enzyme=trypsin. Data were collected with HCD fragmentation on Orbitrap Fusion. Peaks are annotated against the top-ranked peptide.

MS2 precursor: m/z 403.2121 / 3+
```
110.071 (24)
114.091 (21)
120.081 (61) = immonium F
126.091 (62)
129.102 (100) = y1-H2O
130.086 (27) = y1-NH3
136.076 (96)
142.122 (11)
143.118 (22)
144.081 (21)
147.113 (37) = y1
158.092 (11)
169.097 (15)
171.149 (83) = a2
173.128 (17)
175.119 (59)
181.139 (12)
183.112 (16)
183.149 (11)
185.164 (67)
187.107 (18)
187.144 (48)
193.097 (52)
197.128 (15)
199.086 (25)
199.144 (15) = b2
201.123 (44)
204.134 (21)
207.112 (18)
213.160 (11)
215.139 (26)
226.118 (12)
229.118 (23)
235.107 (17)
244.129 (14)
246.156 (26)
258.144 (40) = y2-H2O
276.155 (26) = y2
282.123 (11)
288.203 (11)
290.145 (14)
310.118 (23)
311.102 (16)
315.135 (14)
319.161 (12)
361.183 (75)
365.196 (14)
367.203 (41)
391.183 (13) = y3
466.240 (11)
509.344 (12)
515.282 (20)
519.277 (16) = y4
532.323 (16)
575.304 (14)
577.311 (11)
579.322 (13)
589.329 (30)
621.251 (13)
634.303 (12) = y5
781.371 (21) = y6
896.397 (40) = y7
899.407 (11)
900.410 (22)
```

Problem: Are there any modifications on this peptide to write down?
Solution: Negative.

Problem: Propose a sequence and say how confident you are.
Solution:
* VVIDFDKDEK, probability 99%

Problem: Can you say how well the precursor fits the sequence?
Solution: Referenced to the computed m/z of 403.2117, the error is +1.0 ppm.